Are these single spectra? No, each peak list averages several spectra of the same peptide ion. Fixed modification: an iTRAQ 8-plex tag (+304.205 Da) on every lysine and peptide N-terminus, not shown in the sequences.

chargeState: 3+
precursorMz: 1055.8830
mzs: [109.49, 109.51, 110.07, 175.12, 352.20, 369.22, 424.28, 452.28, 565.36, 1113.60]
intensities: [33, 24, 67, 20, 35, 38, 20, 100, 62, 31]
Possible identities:
1) FIPSNTFAHYDQVLDTTAMLGAVPPR: toss-up, 60%
Annotation: 110.07 imm(H); 175.12 y1; 352.20 y3-NH3; 369.22 y3; 424.28 a1; 452.28 b1; 565.36 b2; 1113.60 y11

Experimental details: The sample comes from Arabidopsis thaliana. Fragmentation | HCD.